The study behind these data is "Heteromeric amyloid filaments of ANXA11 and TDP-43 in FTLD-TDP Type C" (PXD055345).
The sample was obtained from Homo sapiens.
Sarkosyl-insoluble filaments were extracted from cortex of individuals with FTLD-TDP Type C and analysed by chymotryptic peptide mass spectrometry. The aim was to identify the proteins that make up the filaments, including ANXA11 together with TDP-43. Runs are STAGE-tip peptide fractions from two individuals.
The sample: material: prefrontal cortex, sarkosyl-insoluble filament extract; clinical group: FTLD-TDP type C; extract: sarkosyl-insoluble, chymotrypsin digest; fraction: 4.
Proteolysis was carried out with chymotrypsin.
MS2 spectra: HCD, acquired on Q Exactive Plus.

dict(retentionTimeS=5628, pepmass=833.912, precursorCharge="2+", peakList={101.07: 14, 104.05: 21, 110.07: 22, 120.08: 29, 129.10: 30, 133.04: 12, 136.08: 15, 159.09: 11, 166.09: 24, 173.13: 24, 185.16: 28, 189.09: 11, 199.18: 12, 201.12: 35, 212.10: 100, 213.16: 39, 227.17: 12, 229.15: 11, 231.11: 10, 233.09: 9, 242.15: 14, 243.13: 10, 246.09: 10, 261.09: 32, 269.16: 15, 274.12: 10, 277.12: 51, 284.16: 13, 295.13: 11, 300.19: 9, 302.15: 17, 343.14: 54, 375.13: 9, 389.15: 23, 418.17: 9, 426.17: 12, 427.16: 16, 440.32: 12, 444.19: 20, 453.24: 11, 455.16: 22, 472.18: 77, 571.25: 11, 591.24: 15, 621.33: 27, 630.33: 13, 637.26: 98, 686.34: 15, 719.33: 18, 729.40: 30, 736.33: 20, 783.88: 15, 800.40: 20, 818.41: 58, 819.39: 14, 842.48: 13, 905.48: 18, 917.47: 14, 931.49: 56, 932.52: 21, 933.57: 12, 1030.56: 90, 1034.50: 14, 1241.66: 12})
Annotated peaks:
mz,ion
104.05,imm(M)
120.08,imm(F)
133.04,imm(C(cam))
166.09,y1+
189.09,b2+
277.12,y2-H2O+
284.16,b3-H2O+
295.13,y2+
343.14,int. PNM
375.13,int. NME
418.17,int. C[+57.0215]EK
426.17,y3+
440.32,int. KVIV
444.19,b4-H2O+
472.18,int. PNME
591.24,b5+
621.33,b11++
637.26,y5+
719.33,b6+
736.33,y6+
800.40,b7-H2O+
818.41,b7+
931.49,b8+
1030.56,b9+
1241.66,b11+
Leading candidate: TSIC[+57.0215]EKVIVPNMEF (0.99)
Modified residues: carbamidomethylation on C4
Chemical formula: C73H119N17O23S2
Calculated monoisotopic mass: 1665.8106 Da
Cleavages seen: 9 of 13
Protein: Exportin-2 (CSE1L, P55060)
Organism: Homo sapiens
Order not shown by the fragments: T1-S2, I3-E5, P10-N11